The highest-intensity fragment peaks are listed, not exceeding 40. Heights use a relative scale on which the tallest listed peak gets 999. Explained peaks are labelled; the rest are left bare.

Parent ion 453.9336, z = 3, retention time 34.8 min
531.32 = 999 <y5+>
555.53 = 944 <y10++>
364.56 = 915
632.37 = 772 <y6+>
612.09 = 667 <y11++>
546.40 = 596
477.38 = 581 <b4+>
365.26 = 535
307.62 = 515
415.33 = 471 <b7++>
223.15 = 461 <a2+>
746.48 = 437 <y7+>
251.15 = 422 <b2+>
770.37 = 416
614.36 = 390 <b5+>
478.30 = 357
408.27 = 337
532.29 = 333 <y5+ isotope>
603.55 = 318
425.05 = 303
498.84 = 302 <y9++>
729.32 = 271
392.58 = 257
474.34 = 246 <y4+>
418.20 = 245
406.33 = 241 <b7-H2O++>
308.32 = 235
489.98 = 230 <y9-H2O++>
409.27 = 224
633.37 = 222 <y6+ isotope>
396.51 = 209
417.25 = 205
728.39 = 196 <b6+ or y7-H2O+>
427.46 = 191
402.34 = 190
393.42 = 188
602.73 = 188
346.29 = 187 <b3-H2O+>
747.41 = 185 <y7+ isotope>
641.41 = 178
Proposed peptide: HIILHNTGSVLR (99%)
Chemical formula: C60H102N20O16
Theoretical neutral mass: 1358.7783 Da
Share of listed intensity explained: 55%
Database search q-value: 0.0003
Organism: Trypanosoma cruzi
Residues the ladder does not order: S9-R12

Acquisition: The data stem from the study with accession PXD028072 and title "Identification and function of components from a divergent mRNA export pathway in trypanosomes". In terms of species, the sample is from Trypanosoma cruzi Dm28c. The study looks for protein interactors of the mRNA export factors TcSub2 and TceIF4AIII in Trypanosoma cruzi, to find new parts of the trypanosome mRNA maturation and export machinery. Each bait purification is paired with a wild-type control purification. Recorded for this sample: strain: Dm28c; treatment: pull-down bait TcSub2. The protein sample was treated with trypsin for digestion. Instrument for these spectra: LTQ Orbitrap XL ETD. Fragment m/z values are accurate only to about 0.5.